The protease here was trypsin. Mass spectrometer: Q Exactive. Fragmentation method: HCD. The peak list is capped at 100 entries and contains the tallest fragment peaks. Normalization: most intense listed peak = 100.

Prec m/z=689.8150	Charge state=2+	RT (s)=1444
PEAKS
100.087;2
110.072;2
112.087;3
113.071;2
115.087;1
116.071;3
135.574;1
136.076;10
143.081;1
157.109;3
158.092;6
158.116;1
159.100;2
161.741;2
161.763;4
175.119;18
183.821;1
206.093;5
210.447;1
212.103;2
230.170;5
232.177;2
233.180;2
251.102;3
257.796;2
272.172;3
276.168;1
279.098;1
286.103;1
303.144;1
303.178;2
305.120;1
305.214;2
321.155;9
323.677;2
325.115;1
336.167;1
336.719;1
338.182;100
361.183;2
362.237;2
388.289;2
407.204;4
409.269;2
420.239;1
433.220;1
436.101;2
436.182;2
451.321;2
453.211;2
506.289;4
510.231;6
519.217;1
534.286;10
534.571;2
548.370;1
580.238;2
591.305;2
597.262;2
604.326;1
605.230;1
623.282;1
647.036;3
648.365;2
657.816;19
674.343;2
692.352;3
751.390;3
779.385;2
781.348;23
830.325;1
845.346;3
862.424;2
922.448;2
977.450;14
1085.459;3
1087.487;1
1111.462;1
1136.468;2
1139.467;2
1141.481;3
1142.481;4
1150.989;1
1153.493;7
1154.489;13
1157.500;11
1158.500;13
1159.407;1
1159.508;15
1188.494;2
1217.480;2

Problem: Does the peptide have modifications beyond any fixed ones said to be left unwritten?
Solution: Yes. Mods: a TMTpro tag on the N-terminus and oxidation on M7.

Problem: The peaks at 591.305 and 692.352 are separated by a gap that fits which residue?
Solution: A difference of 101.047 is observed; it matches threonine (T), residue mass 101.048.

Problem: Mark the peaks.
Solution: 175.119 = y1 +R, 338.182 = y2 +Y, 453.211 = y3 +D, 845.346 = y7, 362.237 = b1 +[+304.2071]-G, 534.286 = b3 +GD, 591.305 = b4 +G, 692.352 = b5 +T, 779.385 = b6 +S, 157.109 = y1-H2O, 158.092 = y1-NH3, 321.155 = y2-NH3, 436.182 = y3-NH3, 623.282 = y5-CH4SO, 781.348 = y7-CH4SO, 674.343 = b5-H2O, 862.424 = b7-CH4SO, 977.450 = b8-CH4SO, 506.289 = a3, 751.390 = a6, 657.816 = prec-CH4SO^2, 251.102 = internal-DY-CO, 279.098 = internal-DY, 112.087 = immonium R-NH3, 136.076 = immonium Y, 305.214 = whole tag

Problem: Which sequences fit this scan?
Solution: [+304.2071]-GGDGTSM[+15.9949]DYR, probability 0.99

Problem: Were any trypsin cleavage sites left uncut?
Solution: Count: 0.